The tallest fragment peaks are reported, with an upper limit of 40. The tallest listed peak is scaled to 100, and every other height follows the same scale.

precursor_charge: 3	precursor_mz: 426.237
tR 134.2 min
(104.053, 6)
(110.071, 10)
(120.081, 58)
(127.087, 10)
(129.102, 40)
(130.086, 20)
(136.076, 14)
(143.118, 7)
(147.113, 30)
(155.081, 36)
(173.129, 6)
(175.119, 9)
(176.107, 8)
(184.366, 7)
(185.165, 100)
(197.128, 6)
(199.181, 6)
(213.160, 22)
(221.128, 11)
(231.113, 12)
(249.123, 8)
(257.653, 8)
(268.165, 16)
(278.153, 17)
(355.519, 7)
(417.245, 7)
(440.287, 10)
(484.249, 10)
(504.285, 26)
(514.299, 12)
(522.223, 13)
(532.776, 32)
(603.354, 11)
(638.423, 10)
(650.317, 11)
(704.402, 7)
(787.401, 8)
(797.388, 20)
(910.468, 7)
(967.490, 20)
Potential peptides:
- LVPGLFKDEMK (0.70)
- LVPGLFKN(+0.98)EMK (0.20)
Annotation under the best match:
* 185.165 = a2
* 120.081 = imm. F
* 129.102 = y1-18
* 155.081 = int. PG
* 532.776 = y9(2+)
* 147.113 = y1
* 504.285 = int. LFKD
* 213.160 = b2
* 797.388 = y6
* 967.490 = y8
* 130.086 = y1-17
* 278.153 = y2
* 268.165 = int. PGL
* 522.223 = y4
* 650.317 = y5
* 127.087 = int. PG-28
* 484.249 = y8(2+)
* 910.468 = y7
* 355.519 = y9(3+)
* 197.128 = int. VP
* 104.053 = imm. M

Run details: The sample originates from Homo sapiens. Conditions of this sample: material: high-grade serous ovarian tumour tissue; clinical group: high-grade serous ovarian cancer. The proteins were cleaved with trypsin. Which fragmentation method? HCD.